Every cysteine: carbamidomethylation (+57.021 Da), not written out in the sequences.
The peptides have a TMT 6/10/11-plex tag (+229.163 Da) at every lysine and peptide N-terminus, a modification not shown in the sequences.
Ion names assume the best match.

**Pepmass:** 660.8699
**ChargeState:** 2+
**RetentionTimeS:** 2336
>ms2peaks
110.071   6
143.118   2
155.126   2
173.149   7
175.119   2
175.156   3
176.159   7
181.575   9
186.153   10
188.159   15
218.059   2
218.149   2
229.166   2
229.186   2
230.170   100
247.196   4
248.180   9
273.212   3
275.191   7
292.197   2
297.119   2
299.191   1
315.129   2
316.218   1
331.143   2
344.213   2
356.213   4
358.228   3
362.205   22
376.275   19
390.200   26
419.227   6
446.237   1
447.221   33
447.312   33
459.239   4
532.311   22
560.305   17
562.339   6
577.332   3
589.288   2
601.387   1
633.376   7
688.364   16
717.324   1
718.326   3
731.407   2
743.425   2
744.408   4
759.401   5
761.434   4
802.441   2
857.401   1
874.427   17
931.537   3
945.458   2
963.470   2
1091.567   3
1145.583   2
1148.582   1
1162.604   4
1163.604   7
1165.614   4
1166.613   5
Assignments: 376.275 y1, 447.312 y2, 562.339 y3, 633.376 y4, 761.434 y5, 931.537 y7, 390.200 b1, 447.221 b2, 560.305 b3, 688.364 b4, 759.401 b5, 874.427 b6, 945.458 b7, 743.425 y5-H2O, 744.408 y5-NH3, 857.401 b6-NH3, 362.205 a1, 419.227 a2, 532.311 a3, 731.407 a5, 315.129 int QAD, 230.170 whole tag
Likeliest peptide: CGIQADAK
Probability correct: 99%
Elemental formula: C50[13C]8H99N13[15N]2O17S | Calculated mass: 1319.7273 Da | Precursor error: -1.6 ppm | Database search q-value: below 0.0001 | Measured neutral mass: 1319.725 Da

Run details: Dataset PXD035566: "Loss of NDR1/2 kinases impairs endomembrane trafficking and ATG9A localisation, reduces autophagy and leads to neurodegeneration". Sample origin: Mus musculus. The sample: strain: C57BL/6J background; material: hippocampus; time: postnatal day 20; extract: total proteome (phospho-enrichment flow-through), high-pH reversed-phase fraction; tmt mix: 5 control and 5 Ndr1/2 double knockout hippocampi; fraction: high-pH fraction 4. Proteins were cut into peptides with trypsin. Instrument: Orbitrap Eclipse, HCD.